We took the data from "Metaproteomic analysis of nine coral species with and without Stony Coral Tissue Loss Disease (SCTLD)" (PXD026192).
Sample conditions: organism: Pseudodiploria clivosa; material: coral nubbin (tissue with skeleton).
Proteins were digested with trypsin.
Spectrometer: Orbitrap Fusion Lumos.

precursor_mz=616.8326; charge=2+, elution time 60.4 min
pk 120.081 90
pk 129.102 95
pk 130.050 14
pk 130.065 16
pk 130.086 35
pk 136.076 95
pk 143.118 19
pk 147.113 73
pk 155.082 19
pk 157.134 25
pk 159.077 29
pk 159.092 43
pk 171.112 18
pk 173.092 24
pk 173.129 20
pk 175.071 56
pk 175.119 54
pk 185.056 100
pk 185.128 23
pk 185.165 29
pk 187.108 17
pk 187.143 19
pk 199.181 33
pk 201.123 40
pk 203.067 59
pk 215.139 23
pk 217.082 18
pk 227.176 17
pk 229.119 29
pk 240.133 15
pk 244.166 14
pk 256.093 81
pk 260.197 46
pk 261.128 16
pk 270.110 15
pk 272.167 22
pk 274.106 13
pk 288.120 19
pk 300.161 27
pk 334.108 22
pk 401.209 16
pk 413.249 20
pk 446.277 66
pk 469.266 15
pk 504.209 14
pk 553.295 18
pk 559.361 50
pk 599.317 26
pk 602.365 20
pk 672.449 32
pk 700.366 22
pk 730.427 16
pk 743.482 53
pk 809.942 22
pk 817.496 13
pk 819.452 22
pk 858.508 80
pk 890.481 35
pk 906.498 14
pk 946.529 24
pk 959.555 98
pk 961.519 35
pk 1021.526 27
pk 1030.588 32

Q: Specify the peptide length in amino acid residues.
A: 11 residues in total.

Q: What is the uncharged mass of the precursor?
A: 1231.651 Da, calculated as (m/z − 1.00728) × 2.

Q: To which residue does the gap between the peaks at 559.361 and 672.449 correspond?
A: The observed gap, 113.088, agrees with the residue mass of leucine or isoleucine (L/I), 113.084.

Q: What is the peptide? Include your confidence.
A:
1. N(+0.98)SATDALLWLK [very high]

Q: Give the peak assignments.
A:
147.11 y1
260.20 y2
446.28 y3
559.36 y4
672.45 y5
743.48 y6
858.51 y7
959.56 y8
1030.59 y9
203.07 b2
274.11 b3
129.10 y1-H2O
130.09 y1-NH3
185.06 b2-H2O
256.09 b3-H2O
175.07 a2
155.08 int. AT-H2O
157.13 int. AL-CO
159.08 int. SA
173.09 int. AT
185.13 int. AL
199.18 int. LL-CO
217.08 int. TD
227.18 int. LL
270.11 int. ATD-H2O
288.12 int. ATD
159.09 imm(W)

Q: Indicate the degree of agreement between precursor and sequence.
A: Error in ppm: +4.7 (calculated m/z 616.8297).

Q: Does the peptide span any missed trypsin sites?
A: No site was missed.